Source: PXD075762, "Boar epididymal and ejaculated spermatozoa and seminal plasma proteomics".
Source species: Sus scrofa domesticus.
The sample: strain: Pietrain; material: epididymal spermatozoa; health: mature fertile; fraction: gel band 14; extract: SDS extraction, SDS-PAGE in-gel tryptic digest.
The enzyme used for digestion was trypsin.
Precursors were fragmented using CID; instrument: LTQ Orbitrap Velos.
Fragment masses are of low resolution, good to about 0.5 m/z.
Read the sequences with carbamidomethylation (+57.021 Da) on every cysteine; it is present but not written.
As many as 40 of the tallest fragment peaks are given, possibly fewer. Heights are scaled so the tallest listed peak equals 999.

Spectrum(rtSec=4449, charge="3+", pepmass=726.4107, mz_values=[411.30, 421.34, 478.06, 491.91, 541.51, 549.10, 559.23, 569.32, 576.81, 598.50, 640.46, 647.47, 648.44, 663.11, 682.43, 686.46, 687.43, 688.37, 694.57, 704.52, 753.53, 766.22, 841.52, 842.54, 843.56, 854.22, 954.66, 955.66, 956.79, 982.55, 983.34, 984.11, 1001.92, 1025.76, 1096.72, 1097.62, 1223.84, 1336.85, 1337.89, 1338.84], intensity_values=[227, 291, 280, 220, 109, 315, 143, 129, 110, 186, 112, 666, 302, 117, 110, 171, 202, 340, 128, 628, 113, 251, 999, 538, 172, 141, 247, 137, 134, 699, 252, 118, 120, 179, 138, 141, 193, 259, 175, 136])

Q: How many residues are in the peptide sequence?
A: The peptide has 20 residues.

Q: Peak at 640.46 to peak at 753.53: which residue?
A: The spacing of 113.07 matches leucine or isoleucine (L/I), whose residue mass is 113.08.

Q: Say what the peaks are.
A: y_5 (647.47); y_6 +G (704.52); y_7 +H (841.52); y_7^2 (421.34); y_8 +L (954.66); y_8^2 (478.06); y_9 +A (1025.76); y_10 +A (1096.72); y_10^2 (549.10); y_11^2 +V (598.50); y_19^3 (688.37); b_6 (640.46); b_7 +L (753.53); b_9 +ND (982.55); b_9^2 (491.91); b_10^2 +V (541.51); b_11^2 +A (576.81); b_12 +A (1223.84); b_13 +L (1336.85); b_15^2 +HG (766.22); y_6-H2O (686.46); y_6-NH3 (687.43); y_5+i (648.44); y_7+i (842.54); y_8+i (955.66); b_13+i (1337.89)

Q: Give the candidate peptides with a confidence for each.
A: DALRLALNDVAALHGPIVYR (0.99)

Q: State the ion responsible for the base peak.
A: m/z 841.52 is due to y_7, that is, the last 7 residues (HGPIVYR), charge 1+.

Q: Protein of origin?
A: Amine oxidase (IL4I1, A0A8D0TQD1), residues 423 to 442.

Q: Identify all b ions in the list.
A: b6, b7, b9, b10, b11, b12, b13 and b15.

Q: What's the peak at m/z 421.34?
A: The signal at m/z 421.34 is annotated y_7^2: the last 7 residues (HGPIVYR), charge 2+.